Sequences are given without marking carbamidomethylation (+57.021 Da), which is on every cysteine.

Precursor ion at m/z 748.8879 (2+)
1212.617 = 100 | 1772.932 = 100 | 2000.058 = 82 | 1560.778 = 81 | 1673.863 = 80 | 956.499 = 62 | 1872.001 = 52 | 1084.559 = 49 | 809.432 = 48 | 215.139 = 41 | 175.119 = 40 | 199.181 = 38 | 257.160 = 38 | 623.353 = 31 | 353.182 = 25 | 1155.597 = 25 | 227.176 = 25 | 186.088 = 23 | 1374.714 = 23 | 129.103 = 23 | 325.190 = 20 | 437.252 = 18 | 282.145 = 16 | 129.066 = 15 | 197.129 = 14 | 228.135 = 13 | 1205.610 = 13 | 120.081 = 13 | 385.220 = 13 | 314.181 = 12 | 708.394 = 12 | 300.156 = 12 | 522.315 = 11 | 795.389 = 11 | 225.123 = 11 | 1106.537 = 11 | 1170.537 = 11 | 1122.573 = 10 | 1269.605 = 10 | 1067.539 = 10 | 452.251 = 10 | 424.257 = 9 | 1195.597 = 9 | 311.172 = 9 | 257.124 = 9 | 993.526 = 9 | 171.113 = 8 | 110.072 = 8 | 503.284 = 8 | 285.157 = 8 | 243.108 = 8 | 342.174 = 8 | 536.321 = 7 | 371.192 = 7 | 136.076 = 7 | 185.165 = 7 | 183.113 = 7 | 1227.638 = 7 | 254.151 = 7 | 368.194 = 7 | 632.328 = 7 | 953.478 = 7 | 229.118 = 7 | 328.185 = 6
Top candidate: AGGVGAQFWSVYVR
Estimated probability: 99%
Could also be: -
Chemical formula: C70H101N19O18
Precursor error: +2.7 ppm
Share of listed intensity explained: 38%
Bond coverage: 11 of 13
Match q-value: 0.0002
From protein: Membrane dipeptidase (Peptidase family M19) (SRIMR7_24930, A0ABY3Z503)
Location: 58-71
Protein's organism: Streptomyces rimosus
Measured neutral mass: 1495.761 Da
Annotation:
- imm F, 120.08
- b2, 129.07
- imm Y, 136.08
- y1, 175.12
- b3, 186.09
- int(VGA), 228.14
- int(GAQ), 257.12
- y2-NH3, 257.16
- b4, 285.16
- a5, 314.18
- b5, 342.17
- y3, 437.25
- y4, 536.32
- y5, 623.35
- y6, 809.43
- y7, 956.50
- y8-NH3, 1067.54
- y8, 1084.56
- y9, 1155.60
- y10-NH3, 1195.60
- y10, 1212.62

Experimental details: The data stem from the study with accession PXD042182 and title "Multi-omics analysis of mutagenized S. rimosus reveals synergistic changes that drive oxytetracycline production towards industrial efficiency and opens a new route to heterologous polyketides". The material is from Streptomyces rimosus subsp. rimosus. Recorded for this sample: material: cells. Enzymatic digestion was performed using trypsin. Note that the instrument was Q Exactive HF. Fragments with a clear isotope pattern were recalculated as singly charged ions.